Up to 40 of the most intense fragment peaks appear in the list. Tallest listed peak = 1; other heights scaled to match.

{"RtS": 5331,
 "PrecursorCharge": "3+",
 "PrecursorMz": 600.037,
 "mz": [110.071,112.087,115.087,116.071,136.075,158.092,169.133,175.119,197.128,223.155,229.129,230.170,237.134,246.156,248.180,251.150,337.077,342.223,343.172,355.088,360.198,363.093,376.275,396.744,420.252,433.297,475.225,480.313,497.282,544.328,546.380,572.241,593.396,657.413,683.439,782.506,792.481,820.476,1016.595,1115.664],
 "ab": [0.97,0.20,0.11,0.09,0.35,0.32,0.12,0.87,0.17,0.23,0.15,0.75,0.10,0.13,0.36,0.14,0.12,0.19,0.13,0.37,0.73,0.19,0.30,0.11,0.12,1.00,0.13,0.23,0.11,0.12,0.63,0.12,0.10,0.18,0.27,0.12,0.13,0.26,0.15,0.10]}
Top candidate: LADK(+229.16)YPVVHIGK(+229.16) (prob. 0.99)
Elemental formula: C79[13C]8H142N18[15N]2O20; Calculated monoisotopic mass: 1797.0918 Da; Backbone bonds with an ion: 7 of 11; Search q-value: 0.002; Taxon: Mus musculus; Observed mass: 1797.089 Da
Fragment matches: 376.275: y1, 433.297: y2, 546.380: y3, 683.439: y4, 342.223: y4(2+), 782.506: y5, 657.413: b4, 820.476: b5, 1016.595: b7, 1115.664: b8, 792.481: a5, 169.133: int. PV-CO, 197.128: int. PV, 223.155: int. HI-CO, 237.134: int. VH, 251.150: int. HI, 544.328: int. ADK(+229.16), 110.071: H immonium, 136.075: Y immonium, 230.170: whole tag

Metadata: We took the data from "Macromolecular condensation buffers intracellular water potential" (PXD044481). This sample is of Mus musculus origin. Conditions of this sample: material: primary lung fibroblasts; tmt channels: control, hypoosmotic, hyperosmotic, low temperature, high temperature (duplicates) mixed in one run. The digest was prepared with trypsin. Instrument = Q Exactive; fragmentation = HCD.